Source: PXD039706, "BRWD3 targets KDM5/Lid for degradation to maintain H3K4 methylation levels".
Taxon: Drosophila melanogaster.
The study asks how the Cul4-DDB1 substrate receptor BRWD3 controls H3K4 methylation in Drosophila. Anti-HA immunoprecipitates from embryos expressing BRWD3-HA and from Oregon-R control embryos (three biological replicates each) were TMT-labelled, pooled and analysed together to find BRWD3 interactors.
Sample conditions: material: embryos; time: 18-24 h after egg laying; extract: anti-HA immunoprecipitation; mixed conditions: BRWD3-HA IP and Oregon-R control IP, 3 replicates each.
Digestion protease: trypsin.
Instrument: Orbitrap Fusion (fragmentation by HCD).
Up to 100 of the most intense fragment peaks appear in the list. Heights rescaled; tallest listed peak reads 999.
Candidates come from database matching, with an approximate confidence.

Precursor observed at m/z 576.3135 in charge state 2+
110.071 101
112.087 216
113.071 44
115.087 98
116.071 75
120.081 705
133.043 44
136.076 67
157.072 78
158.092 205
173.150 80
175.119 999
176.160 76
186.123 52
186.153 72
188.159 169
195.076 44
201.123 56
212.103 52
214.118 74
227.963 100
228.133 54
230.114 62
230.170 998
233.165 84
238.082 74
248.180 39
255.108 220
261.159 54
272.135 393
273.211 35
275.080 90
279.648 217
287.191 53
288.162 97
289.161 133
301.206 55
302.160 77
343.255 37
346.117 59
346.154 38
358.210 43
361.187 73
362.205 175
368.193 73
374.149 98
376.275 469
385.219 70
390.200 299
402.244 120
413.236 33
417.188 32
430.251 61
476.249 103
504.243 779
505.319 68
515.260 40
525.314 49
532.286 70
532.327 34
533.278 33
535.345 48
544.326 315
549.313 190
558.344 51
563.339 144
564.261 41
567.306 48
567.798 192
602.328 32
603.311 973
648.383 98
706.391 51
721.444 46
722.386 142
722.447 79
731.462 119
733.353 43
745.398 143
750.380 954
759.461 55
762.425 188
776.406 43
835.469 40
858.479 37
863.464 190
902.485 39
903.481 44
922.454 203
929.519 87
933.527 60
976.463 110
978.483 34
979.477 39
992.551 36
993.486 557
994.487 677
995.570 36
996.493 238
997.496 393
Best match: (tmt)-C(cam)NVFINR
Match confidence: 0.99
Runners-up: none close
Modifications: a TMT 6/10/11-plex tag on the N-terminus and carbamidomethylation on C1
Formula: C47[13C]4H83N14[15N]O13S
Calculated mass: 1150.6120 Da
Error: +0.4 ppm
Matched intensity: 56%
Backbone bonds with an ion: 6 of 6
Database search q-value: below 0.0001
From protein: T-complex protein 1 subunit beta (CCT2, Q9W392)
Protein positions: 287-293
Protein's organism: Drosophila melanogaster
Precursor neutral mass: 1150.612 Da
Stretches of unproven order: none
Explained peaks: y1 175.119, tag ion 230.170, b3 603.311, b4 750.380, b2 504.243, immonium F 120.081, y2-NH3 272.135, b1 390.200, immonium R-NH3 112.087, y1-NH3 158.092, precursor-NH3²⁺ 567.798, y4 549.313, b5 863.464, y6 762.425, a1 362.205, y6-NH3 745.398, a4 722.386, y2 289.161, y3 402.244, a2 476.249, y5 648.383, internal FI-CO 233.165, internal NV 214.118, internal NVF 361.187, y4-NH3 532.286, y3-NH3 385.219, internal FI 261.159, internal IN 228.133, internal NV-CO 186.123, precursor-H2O²⁺ 567.306, immonium C(cam) 133.043, b4-NH3 733.353, a5 835.469